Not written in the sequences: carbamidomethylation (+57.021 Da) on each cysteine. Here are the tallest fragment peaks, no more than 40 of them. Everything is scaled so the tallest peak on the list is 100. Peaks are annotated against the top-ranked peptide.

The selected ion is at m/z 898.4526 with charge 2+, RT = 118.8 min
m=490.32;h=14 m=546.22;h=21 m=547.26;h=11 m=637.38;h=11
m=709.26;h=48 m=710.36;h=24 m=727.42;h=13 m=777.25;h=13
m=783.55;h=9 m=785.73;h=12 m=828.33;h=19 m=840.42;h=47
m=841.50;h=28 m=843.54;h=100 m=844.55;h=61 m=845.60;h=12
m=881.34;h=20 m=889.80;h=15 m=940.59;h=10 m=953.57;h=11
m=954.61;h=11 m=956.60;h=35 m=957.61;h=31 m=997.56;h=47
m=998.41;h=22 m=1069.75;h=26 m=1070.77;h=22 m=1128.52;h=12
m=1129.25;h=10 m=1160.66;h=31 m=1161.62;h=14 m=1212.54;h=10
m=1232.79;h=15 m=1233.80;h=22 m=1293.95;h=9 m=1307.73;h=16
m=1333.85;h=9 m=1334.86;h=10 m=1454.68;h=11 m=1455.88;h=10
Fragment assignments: 843.54 [y7], 956.60 [y8], 1069.75 [y9], 1232.79 [y10], 1333.85 [y11], 727.42 [b6], 840.42 [b7], 953.57 [b8], 709.26 [b6-18], 889.80 [parent-18^2+], 710.36 [b6-18 isotope], 841.50 [b7 isotope], 844.55 [y7 isotope], 1070.77 [y9 isotope]
Candidates, best first:
  [Delta:H(2)C(2)]-DGTYTYLLPDIAYHK (prob. 0.35)
  something unlisted (prob. 0.65)

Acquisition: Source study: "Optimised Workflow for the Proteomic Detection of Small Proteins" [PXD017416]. This sample is of Bacillus subtilis subsp. subtilis str. 168 origin. Sample details: strain: 168 trp+; material: cells; extract: trypsin digest; method: LTQ Orbitrap Elite, CID. Protease: trypsin. The fragments were produced by CID. Low-resolution MS/MS; allow 0.5 m/z on fragment masses.